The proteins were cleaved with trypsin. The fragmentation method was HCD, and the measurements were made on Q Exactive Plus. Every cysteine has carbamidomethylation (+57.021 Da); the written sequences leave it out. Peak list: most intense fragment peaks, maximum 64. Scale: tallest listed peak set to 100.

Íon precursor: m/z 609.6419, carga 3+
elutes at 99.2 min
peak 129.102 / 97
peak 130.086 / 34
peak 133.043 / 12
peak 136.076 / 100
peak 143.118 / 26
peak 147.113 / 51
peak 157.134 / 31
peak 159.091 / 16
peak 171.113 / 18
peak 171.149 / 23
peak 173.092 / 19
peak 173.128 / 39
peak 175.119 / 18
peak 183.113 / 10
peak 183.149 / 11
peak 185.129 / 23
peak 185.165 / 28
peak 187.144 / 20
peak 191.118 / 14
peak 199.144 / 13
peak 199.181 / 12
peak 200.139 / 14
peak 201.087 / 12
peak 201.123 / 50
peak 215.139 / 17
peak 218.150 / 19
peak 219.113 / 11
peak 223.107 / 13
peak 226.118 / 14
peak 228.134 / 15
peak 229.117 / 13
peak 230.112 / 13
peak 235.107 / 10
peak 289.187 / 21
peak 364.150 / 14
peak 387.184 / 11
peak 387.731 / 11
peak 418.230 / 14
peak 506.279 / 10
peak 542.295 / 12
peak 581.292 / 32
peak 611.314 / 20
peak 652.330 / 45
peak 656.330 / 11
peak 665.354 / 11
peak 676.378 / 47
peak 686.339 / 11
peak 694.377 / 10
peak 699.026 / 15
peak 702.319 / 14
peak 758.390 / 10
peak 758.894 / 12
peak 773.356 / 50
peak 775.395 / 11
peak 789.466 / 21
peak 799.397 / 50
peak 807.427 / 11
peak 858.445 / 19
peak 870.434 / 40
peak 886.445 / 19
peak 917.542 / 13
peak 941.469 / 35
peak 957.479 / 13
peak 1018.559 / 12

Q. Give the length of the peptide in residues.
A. 18 residues.

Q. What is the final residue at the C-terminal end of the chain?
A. It is lysine (K).

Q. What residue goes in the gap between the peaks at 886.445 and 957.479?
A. Gap of 71.034 observed, consistent with residue mass 71.037 for alanine (A).

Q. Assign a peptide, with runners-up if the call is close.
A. N[Deamidated]KVAGACALAAFAYEAAK [probable, 85%]; alternatively other [unlikely, 15%]

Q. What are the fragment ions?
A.
129.102 → y1-18
130.086 → y1-17
133.043 → imm(C(cam))
136.076 → imm(Y)
143.118 → internal VA-28
147.113 → y1
157.134 → internal AL-28
171.113 → internal VA
173.092 → internal EA-28
185.129 → internal AL
191.118 → internal AF-28
200.139 → y2-18
201.087 → internal EA
201.123 → y2-17
218.150 → y2
219.113 → internal AF
226.118 → b2-18
228.134 → internal VAG
235.107 → internal AY
289.187 → y3
364.150 → internal AYE
387.184 → b8^2
418.230 → y4
542.295 → b6
581.292 → y5
652.330 → y6
702.319 → b7
773.356 → b8
799.397 → y7
858.445 → a9
870.434 → y8
886.445 → b9
941.469 → y9
957.479 → b10

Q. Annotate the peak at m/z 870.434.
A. Identity of m/z 870.434: y8 - the last 8 residues (AFAYEAAK), charge 1+.

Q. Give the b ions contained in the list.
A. b6, b7, b8, b9 and b10.